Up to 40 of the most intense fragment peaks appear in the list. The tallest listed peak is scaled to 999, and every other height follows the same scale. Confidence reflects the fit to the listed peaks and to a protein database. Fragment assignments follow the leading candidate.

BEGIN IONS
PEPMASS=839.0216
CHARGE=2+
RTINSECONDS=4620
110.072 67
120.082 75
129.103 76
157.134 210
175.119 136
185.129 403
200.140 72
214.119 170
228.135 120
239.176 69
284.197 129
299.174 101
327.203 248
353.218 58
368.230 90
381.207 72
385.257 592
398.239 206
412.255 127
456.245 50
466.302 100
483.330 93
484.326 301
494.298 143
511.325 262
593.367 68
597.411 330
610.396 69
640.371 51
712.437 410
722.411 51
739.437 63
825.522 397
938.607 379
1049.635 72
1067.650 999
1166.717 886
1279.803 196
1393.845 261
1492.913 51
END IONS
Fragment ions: 175.119 [y1 +R], 385.257 [y3 +PL], 484.326 [y4 +V], 597.411 [y5 +I], 712.437 [y6 +D], 825.522 [y7 +L], 938.607 [y8 +L], 1067.650 [y9 +E], 1166.717 [y10 +V], 1279.803 [y11 +L], 1393.845 [y12 +N], 1492.913 [y13 +V], 185.129 [b2 +AL], 284.197 [b3 +V], 398.239 [b4 +N], 511.325 [b5 +L], 610.396 [b6 +V], 739.437 [b7 +E], 368.230 [y3-17], 1049.635 [y9-18], 494.298 [b5-17], 593.367 [b6-17], 722.411 [b7-17], 157.134 [a2], 483.330 [a5], 200.140 [NL-28 internal], 214.119 [VN internal], 228.135 [NL internal], 327.203 [LVN internal], 456.245 [NLVE internal]
Putative peptide: ALVNLVELLDIVPLR
ID confidence: near certain
Chemical formula: C78H137N19O21 | Theoretical neutral mass: 1676.0236 Da | Precursor mass error: +3.0 ppm | Matched intensity: 90% | From protein: Phospholipase B1, membrane-associated isoform X1 (plb1, A0AC58HRP9) | Position in protein: 494-508 | Taxon: Danio rerio | Order not fixed by the main ion series: A1-L2, P13-L14

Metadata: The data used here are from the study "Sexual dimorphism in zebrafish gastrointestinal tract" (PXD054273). The sample is from Danio rerio. The sample: material: gastrointestinal tract. Enzymatic digestion was performed using trypsin. Acquired on Q Exactive HF with HCD.